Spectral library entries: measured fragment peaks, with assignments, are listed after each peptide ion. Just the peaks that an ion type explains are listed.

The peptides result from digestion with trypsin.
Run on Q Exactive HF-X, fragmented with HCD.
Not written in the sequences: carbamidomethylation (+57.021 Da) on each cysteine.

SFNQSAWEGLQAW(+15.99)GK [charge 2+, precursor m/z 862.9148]
101.073 4 Q immonium
120.082 12 F immonium
129.104 9 y1-H2O
147.115 8 y1
204.137 20 y2
207.116 37 a2
235.110 19 b2
243.112 33 internal-NQ
262.122 6 internal-FN
312.135 6 internal-NQS-H2O
330.145 6 internal-NQS
349.156 11 b3
373.154 5 internal-WEG
388.203 100 y3-H2O
406.214 16 y3
460.185 4 b4-NH3
477.252 19 y4
546.234 4 b5-H2O
547.222 5 b5-NH3
564.245 6 b5
588.286 6 y5-NH3
605.314 14 y5
617.276 7 b6-H2O
618.264 5 b6-NH3
718.403 5 y6
775.420 33 y7
886.453 13 y8-H2O
887.445 5 y8-NH3
904.463 25 y8
1072.534 9 y9-H2O
1090.545 36 y9
1143.571 8 y10-H2O
1161.582 23 y10
1230.600 10 y11-H2O
1248.614 29 y11
Conf.: 0.90

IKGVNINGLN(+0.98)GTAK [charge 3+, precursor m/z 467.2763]
129.104 100 y1-H2O
130.088 8 y1-NH3
147.115 17 y1
200.142 7 y2-H2O
201.126 13 y2-NH3
218.152 4 y2
242.190 6 b2
271.145 6 internal-GVN
286.143 13 internal-GLN(+0.98)
299.212 5 b3
376.226 11 y4
384.230 8 internal-GVNI
491.252 47 y5
495.298 6 b5-NH3
512.326 12 b5
604.336 6 y6
625.417 5 b6
661.362 16 y7
758.377 5 y8-NH3
775.405 8 y8
Conf.: 0.99

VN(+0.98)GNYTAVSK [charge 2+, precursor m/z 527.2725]
129.104 19 y1-H2O
130.088 6 y1-NH3
136.078 4 Y immonium
147.115 10 y1
187.110 100 a2
215.106 40 b2
234.148 13 y2
333.218 4 y3
404.256 6 y4
469.219 3 y9-NH3²⁺
505.307 9 y5
668.373 7 y6
937.444 3 y9-NH3
954.464 28 y9
Conf.: 0.99